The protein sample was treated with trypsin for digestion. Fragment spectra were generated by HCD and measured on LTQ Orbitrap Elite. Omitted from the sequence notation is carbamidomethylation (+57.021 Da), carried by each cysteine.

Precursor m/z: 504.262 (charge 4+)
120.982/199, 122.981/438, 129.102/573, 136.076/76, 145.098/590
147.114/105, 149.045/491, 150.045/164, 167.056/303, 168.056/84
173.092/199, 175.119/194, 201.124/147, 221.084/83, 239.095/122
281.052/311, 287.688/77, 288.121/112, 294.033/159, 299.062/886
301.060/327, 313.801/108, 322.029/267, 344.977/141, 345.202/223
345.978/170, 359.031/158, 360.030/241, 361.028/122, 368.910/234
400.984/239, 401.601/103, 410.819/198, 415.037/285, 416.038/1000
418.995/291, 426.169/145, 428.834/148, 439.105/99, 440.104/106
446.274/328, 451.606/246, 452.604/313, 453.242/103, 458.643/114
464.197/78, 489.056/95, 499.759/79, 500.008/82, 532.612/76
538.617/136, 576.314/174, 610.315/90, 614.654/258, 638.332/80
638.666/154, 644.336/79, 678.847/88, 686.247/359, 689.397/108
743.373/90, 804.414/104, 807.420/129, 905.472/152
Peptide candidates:
* TADIKEHTNVTDDKGTLR (prob. 0.99)
Calculated monoisotopic mass: 2013.0127 Da
Explained intensity: 26%
Bonds covered: 13 of 17
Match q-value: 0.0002
Stretches of unproven order: T8-V10, G15-L17
Annotation:
120.982/199 none, 122.981/438 none, 129.102/573 none, 136.076/76 none, 145.098/590 a2
147.114/105 none, 149.045/491 none, 150.045/164 none, 167.056/303 none, 168.056/84 none
173.092/199 b2, 175.119/194 y1, 201.124/147 none, 221.084/83 none, 239.095/122 none
281.052/311 none, 287.688/77 y5(2+), 288.121/112 b3, 294.033/159 none, 299.062/886 none
301.060/327 none, 313.801/108 none, 322.029/267 none, 344.977/141 none, 345.202/223 y6(2+)
345.978/170 none, 359.031/158 none, 360.030/241 none, 361.028/122 none, 368.910/234 none
400.984/239 none, 401.601/103 none, 410.819/198 none, 415.037/285 none, 416.038/1000 none
418.995/291 none, 426.169/145 none, 428.834/148 none, 439.105/99 none, 440.104/106 none
446.274/328 y4, 451.606/246 none, 452.604/313 none, 453.242/103 y8(2+), 458.643/114 none
464.197/78 none, 489.056/95 none, 499.759/79 p-H2O(4+), 500.008/82 p-NH3(4+), 532.612/76 none
538.617/136 y14(3+), 576.314/174 y15(3+), 610.315/90 y11(2+), 614.654/258 y16(3+), 638.332/80 y17(3+)
638.666/154 y17(3+) 13C, 644.336/79 none, 678.847/88 y12(2+), 686.247/359 none, 689.397/108 y6
743.373/90 y13(2+), 804.414/104 y7, 807.420/129 y14(2+), 905.472/152 y8